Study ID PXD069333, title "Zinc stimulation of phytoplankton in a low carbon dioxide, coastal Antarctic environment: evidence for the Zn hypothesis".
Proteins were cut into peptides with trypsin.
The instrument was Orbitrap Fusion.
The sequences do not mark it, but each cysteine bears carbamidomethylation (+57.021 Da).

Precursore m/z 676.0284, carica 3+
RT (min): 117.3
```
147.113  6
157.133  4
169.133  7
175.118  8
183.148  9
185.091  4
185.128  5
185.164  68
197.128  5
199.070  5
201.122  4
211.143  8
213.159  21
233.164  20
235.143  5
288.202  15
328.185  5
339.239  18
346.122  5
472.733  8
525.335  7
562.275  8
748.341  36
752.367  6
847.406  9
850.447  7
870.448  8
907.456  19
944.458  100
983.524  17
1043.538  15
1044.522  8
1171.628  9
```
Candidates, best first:
  VLDTESPIKVPVGEGCLGR, probability 99%
Elemental formula: C87H148N24O29S | Backbone bonds with an ion: 8 of 18 | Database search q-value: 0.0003 | Measured neutral mass: 2025.063 Da | Stretches of unproven order: V1-L2, T4-I8, K9-V10, G13-E14, G15-G18
Annotation: 169.133 internal VP-CO; 175.118 y1; 183.148 internal PI-CO; 185.091 internal SP; 185.164 a2; 197.128 internal VP; 211.143 internal PI; 213.159 b2; 328.185 b3; 339.239 internal PIK; 346.122 internal DTE; 472.733 y9²⁺; 562.275 y5; 748.341 y7; 847.406 y8; 907.456 y17²⁺; 944.458 y9; 1171.628 y11